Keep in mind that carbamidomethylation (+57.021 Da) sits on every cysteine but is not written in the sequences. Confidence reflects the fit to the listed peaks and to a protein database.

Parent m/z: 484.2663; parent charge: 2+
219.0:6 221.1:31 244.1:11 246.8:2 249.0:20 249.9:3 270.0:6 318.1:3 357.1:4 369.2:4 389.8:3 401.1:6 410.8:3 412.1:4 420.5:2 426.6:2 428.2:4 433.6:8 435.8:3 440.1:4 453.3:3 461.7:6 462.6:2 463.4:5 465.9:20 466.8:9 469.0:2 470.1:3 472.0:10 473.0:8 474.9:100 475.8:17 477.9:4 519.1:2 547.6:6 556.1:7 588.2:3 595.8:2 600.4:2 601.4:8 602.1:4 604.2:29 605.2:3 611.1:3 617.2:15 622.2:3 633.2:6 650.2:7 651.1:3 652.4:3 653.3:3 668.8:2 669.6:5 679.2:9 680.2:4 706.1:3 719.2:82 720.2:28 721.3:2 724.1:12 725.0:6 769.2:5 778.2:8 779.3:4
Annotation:
ion	m/z
y2 +PK	244.1
y3 +L	357.1
y4 +A	428.2
y5 +Q	556.1
y6 +Y	719.2
b2 +TF	249.0
b3 +Y	412.1
b5 +QA	611.1
b6 +L	724.1
a2	221.1
p-H2O^2+	474.9
y6 isotope	720.2
b6 isotope	725.0
Proposed peptide: TFYQALPK (98%)
Modified residues: none
Calculated monoisotopic mass: 966.5175 Da
Precursor mass error: +0.6 ppm
Matched intensity: 52%
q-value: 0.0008
Protein match: ATP synthase 24 kDa subunit, mitochondrial (KP509_35G045200, A0A8T2QGH5)
Residues: 150-157
Stretches of unproven order: T1-F2, P7-K8

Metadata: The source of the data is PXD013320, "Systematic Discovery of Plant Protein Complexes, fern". The sample was prepared from Ceratopteris richardii. Recorded for this sample: run type: fraction series; material: frond extract; extract: native extract, size exclusion chromatography. Protease used: trypsin. Recorded on Orbitrap Fusion. The fragment scans are low resolution (about ±0.5 m/z).